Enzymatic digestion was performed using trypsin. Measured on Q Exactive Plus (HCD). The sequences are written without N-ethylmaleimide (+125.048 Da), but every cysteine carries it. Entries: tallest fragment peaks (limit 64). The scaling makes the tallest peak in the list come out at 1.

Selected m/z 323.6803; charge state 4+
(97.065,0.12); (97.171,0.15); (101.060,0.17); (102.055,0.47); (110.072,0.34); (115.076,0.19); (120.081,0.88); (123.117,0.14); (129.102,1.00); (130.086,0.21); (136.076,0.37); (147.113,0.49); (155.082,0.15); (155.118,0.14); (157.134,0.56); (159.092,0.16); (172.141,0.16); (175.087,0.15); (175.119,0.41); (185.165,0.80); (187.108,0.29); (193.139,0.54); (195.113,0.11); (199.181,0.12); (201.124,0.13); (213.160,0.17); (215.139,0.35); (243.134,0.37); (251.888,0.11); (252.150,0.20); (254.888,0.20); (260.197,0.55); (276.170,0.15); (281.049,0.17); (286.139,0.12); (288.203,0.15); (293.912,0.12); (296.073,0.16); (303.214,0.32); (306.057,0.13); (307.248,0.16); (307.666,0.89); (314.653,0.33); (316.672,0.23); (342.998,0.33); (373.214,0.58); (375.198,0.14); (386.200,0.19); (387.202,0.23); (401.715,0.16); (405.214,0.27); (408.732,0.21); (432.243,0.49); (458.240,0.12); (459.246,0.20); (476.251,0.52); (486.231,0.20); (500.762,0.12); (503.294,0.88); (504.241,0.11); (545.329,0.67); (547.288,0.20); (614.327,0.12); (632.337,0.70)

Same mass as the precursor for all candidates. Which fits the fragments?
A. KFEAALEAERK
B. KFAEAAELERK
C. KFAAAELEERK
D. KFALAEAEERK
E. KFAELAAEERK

A. The matched b and y ions number 12 for A, 7 for B, 3 for C, 5 for D and 7 for E.

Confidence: 0.99
Matched peaks: {"y1-H2O": 129.102, "y5-H2O 2+": 307.666, "imm(F)": 120.081, "y4": 503.294, "y5": 632.337, "y6 2+": 373.214, "b4": 476.251, "y1": 147.113, "imm(E)": 102.055, "y2": 303.214, "b3": 405.214, "y5 2+": 316.672, "b3-H2O": 387.202, "y1-NH3": 130.086, "y7 2+": 408.732, "y9 4+": 254.888, "internal EAER": 486.231, "b5": 547.288, "y4 2+": 252.150, "b2": 276.170, "y5-H2O": 614.327, "b4-H2O": 458.240}